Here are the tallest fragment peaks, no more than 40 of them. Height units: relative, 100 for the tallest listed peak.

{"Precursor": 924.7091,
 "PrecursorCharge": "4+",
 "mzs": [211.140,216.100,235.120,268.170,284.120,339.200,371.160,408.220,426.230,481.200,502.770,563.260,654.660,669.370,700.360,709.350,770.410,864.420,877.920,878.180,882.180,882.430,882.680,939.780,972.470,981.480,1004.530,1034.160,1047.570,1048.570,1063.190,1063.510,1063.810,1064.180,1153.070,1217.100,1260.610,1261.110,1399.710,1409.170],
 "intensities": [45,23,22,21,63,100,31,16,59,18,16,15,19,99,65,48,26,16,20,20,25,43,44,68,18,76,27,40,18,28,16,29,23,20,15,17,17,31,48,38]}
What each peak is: 216.10 [QS internal], 235.12 [PH internal], 268.17 [b3], 339.20 [PIQ internal], 502.77 [y10^2+], 563.26 [PHEQA internal], 654.66 [y20^3+], 669.37 [y7], 700.36 [y15^2+], 770.41 [y8], 864.42 [y18^2+], 882.18 [y36^4+], 882.43 [y36^4+ M+1], 882.68 [y36^4+ M+2], 939.78 [y29^3+], 972.47 [y20-H2O^2+], 981.48 [y20^2+], 1004.53 [y10], 1034.16 [y32^3+], 1063.19 [y33^3+], 1153.07 [y23^2+], 1217.10 [y25^2+], 1260.61 [y26^2+], 1261.11 [y26^2+ M+1], 1399.71 [y15], 1409.17 [y29^2+]
Sequences that fit:
#1 AVPIQSPADPEASGATELPHEQAPGPGSPHTPASPAAR (high, 90%)
Molecular formula: C159H247N47O55
Calculated mass: 3694.7976 Da
Share of listed intensity explained: 68%
Bond coverage: 14 of 37
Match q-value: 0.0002
Protein match: Serine beta-lactamase-like protein LACTB, mitochondrial (Lactb, D3ZFJ6)
Observed mass: 3694.807 Da

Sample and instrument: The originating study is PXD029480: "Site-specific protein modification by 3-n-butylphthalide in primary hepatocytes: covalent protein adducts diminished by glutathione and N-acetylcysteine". Sampled organism(s): Rattus norvegicus. The study compares the hepatotoxicity of 3-n-butylphthalide and its major metabolites in primary human and rat hepatocytes, and maps covalent protein adducts formed by the reactive metabolite 3-OH-NBP. It also tests whether glutathione or N-acetylcysteine reduces these adducts. The single deposited run appears to be a control sample from rat hepatocytes. For digestion, trypsin was used. Analysis was carried out on Q Exactive HF-X.